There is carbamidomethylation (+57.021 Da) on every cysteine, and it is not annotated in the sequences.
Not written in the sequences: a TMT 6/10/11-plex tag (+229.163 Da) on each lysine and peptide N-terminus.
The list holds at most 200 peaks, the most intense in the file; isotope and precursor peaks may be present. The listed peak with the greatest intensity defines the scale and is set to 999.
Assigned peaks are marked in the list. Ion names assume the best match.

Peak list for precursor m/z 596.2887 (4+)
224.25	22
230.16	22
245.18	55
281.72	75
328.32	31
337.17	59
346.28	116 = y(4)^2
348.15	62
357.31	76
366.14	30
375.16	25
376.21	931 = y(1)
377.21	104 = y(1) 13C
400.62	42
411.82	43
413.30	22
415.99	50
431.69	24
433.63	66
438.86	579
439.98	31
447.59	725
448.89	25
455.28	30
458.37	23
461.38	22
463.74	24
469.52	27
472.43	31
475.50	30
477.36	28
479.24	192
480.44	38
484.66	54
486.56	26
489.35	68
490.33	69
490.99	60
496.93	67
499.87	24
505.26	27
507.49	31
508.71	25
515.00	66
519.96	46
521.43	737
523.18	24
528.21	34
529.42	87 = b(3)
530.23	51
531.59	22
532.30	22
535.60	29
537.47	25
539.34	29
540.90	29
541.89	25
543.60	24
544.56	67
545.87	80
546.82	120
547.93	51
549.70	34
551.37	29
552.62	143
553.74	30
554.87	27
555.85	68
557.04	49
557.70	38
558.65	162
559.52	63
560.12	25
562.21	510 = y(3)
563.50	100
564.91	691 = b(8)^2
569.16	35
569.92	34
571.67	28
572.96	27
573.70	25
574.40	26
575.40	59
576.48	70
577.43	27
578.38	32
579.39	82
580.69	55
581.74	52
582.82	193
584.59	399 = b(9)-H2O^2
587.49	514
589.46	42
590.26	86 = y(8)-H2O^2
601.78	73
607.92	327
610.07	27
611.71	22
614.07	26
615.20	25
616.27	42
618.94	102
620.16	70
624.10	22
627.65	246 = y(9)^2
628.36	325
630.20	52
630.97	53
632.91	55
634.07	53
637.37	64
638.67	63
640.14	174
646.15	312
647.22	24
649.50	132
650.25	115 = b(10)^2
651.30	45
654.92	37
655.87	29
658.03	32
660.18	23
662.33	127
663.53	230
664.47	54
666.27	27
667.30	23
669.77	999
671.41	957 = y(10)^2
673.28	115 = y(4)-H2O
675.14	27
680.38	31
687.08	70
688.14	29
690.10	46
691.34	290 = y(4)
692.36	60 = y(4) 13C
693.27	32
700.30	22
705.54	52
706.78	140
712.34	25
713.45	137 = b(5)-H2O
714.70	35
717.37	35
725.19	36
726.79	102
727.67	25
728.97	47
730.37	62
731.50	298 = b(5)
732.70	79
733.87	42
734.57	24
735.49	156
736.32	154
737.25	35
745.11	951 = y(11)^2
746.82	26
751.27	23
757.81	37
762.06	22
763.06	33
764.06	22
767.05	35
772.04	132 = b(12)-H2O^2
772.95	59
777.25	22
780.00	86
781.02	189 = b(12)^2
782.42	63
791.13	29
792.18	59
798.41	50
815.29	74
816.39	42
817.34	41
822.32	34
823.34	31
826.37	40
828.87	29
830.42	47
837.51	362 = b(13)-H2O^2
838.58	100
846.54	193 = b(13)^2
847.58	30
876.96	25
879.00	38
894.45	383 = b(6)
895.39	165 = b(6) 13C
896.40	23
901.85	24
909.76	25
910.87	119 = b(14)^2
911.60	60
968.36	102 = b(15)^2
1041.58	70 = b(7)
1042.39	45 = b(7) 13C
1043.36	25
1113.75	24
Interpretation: EGITTYFSGNCTMEDAK
How sure: 99%
Calculated mass: 2381.1285 Da
Mass error: -1.2 ppm
Explained intensity: 38%
Cleavages seen: 11 of 16
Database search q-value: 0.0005
Source protein: Dipeptidyl peptidase 3 (DPP3, Q9NY33)
Protein positions: 166-182
Measured neutral mass: 2381.126 Da
Order not fixed by the main ion series: E1-I3, G9-N10, C11-T12

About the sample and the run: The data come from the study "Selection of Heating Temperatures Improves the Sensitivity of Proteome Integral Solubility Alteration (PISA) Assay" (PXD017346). Source organism: Homo sapiens. Conditions of this sample: material: cell line lysate. Protease: trypsin. Acquisition: CID on Orbitrap Fusion. Fragments were measured at unit resolution, so match them within 0.5 m/z.